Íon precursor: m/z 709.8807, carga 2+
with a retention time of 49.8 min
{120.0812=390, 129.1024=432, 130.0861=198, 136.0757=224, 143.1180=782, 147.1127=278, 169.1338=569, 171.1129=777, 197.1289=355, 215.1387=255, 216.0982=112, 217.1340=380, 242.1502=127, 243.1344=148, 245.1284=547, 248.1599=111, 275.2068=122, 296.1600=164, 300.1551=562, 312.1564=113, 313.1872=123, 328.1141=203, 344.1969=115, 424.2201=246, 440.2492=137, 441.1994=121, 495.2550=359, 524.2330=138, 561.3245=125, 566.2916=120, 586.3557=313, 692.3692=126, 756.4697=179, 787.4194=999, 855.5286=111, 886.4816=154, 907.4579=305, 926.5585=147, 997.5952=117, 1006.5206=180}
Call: AVEIVSQMTLAEK
Reliability: high
Close rivals: none close
Chemical formula: C61H107N15O21S
Monoisotopic mass: 1417.7487 Da
Mass error: -1.3 ppm
Intensity explained: 38%
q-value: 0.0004
Order not fixed by the main ion series: A1-V2, S6-Q7, T9-E12
Annotation: 147.1127 [y1] | 561.3245 [y5] | 692.3692 [y6] | 907.4579 [y8] | 1006.5206 [y9] | 171.1129 [b2] | 300.1551 [b3] | 129.1024 [y1-H2O] | 130.0861 [y1-NH3] | 495.2550 [y9-NH3++] | 143.1180 [a2]

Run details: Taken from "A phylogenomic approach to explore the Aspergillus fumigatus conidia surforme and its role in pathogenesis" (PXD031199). Experimental condition: material: conidial surface peptides (trypsin shaving); medium: potato dextrose agar. The digest was prepared with trypsin. Mass spectrometer: Q Exactive HF.